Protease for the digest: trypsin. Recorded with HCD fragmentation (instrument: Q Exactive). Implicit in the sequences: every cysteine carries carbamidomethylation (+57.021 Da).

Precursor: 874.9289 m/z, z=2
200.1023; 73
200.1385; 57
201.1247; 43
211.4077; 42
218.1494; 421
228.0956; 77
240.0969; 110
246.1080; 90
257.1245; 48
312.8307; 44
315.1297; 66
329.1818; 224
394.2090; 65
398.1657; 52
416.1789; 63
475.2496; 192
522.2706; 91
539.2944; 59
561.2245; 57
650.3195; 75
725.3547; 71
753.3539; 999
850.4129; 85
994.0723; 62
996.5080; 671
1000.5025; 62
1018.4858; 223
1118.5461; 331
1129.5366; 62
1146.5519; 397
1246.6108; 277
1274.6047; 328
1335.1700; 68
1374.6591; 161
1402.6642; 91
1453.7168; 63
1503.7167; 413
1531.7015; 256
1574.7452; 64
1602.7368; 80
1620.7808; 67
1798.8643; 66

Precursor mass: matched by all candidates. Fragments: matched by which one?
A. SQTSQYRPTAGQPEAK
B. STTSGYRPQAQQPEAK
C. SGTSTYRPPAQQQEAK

Best fit: C
b and y ions matched to peaks: 4 for A, 7 for B and 12 for C.

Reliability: 0.99
Annotated peaks: {"753.3539": "b7", "996.5080": "y9", "218.1494": "y2", "1503.7167": "a14", "1146.5519": "b11", "1274.6047": "b12", "1246.6108": "a12", "1531.7015": "b14", "329.1818": "y3-H2O", "1018.4858": "b10", "475.2496": "y4", "1402.6642": "b13", "246.1080": "b3", "850.4129": "b8", "1602.7368": "b15", "228.0956": "b3-H2O", "650.3195": "int. PPAQQQ", "200.1023": "int. AQ", "725.3547": "a7", "315.1297": "b4-H2O", "394.2090": "int. PPAQ", "1574.7452": "a15", "416.1789": "b5-H2O", "1129.5366": "b11-NH3", "200.1385": "y2-H2O", "257.1245": "int. QQ", "201.1247": "y2-NH3"}